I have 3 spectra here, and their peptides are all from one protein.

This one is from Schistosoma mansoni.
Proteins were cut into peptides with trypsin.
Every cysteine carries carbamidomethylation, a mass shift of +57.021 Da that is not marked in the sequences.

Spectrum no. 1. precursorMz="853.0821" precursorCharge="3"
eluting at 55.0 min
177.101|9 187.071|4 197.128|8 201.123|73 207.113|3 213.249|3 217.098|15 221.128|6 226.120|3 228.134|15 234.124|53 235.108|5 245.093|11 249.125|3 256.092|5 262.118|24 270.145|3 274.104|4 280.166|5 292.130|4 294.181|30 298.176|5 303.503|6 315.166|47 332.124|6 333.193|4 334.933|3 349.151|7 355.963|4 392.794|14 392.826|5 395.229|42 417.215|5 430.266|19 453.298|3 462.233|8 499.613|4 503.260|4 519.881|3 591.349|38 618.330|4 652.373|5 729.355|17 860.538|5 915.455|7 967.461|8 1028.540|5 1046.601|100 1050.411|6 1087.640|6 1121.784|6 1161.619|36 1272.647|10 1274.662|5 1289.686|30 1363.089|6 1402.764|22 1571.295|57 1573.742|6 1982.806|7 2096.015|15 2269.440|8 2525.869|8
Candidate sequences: {"SLNFSGEGSEM[Oxidation]IQDGERLPVTFK": 0.99}
Explained peaks: 1046.601 = y_9, 201.123 = b_2, 234.124 = int. NF-28, 315.166 = b_3, 395.229 = y_3, 591.349 = y_5, 1161.619 = y_10, 1289.686 = y_11, 294.181 = y_2, 262.118 = int. NF, 1402.764 = y_12, 217.098 = int. FS-18, 2096.015 = y_19, 228.134 = int. LN, 1272.647 = y_11-17, 967.461 = y_17-18^2+, 197.128 = int. PV, 462.233 = b_4, 349.151 = int. NFS, 221.128 = int. TF-28, 235.108 = int. FS, 860.538 = y_7, 280.166 = int. PVT-18, 298.176 = int. PVT, 256.092 = int. SGE-18, 274.104 = int. SGE, 187.071 = int. GE, 292.130 = int. FSG, 207.113 = int. FS-28, 249.125 = int. TF

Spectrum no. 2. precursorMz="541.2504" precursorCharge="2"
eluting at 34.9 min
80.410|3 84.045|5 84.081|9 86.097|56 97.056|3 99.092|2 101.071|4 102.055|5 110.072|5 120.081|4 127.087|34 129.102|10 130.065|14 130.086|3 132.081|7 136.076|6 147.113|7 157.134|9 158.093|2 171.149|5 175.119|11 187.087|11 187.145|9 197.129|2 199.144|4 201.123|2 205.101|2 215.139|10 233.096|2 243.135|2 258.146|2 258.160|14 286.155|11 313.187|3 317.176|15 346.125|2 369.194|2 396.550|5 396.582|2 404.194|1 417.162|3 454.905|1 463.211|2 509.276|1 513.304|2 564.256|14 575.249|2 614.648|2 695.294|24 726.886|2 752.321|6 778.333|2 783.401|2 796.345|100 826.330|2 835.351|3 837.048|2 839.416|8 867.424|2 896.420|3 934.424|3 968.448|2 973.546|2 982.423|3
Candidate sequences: {"VWTMTCQR": 0.99}
Explained peaks: 796.345 = y_6, 695.294 = y_5, 258.160 = a_2, 564.256 = y_4, 286.155 = b_2, 175.119 = y_1, 84.045 = Q-17 immonium, 101.071 = Q immonium, 982.423 = y_7, 158.093 = y_1-17, 463.211 = y_3, 778.333 = y_6-18, 369.194 = b_3-18

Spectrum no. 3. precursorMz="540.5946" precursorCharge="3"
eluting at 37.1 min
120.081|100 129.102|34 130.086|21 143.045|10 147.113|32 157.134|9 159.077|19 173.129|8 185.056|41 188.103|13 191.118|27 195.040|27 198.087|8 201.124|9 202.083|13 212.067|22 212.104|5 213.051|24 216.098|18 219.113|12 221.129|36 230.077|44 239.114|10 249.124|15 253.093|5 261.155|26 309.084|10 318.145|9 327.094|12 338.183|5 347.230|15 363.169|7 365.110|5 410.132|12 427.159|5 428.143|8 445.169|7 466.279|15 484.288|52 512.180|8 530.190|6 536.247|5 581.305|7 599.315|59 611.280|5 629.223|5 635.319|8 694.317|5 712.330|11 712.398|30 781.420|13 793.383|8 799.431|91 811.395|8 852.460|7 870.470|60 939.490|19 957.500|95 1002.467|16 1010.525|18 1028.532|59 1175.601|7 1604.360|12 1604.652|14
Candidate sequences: {"DNNTFASASLDHTVK": 0.99}
Explained peaks: 120.081 = F immonium, 957.500 = y_9, 799.431 = y_7, 870.470 = y_8, 1028.532 = y_10, 599.315 = y_5, 484.288 = y_4, 230.077 = b_2, 221.129 = int. TF-28, 129.102 = y_1-18, 147.113 = y_1, 712.398 = y_6, 191.118 = int. FA-28, 213.051 = b_2-17, 212.067 = b_2-18, 130.086 = y_1-17, 159.077 = int. AS, 939.490 = y_9-18, 1010.525 = y_10-18, 216.098 = int. NT, 249.124 = int. TF, 347.230 = y_3, 466.279 = y_4-18, 781.420 = y_7-18, 202.083 = a_2, 188.103 = int. NT-28, 327.094 = b_3-17, 219.113 = int. FA, 239.114 = int. HT, 201.124 = int. SL, 173.129 = int. SL-28, 198.087 = int. NT-18, 428.143 = b_4-17, 445.169 = b_4, 1175.601 = y_11, 581.305 = y_5-18, 852.460 = y_8-18, 363.169 = int. NTF, 338.183 = int. HTV, 427.159 = b_4-18, 253.093 = int. DH

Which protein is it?
Beta'-coat protein (A0A3Q0KCM5).

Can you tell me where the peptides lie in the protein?
DNNTFASASLDHTVK (154-168), VWTMTCQR (274-281), SLNFSGEGSEMIQDGERLPVTFK (329-351).

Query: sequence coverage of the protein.
The peptides cover 46 of the 1023 residues, i.e. 4%.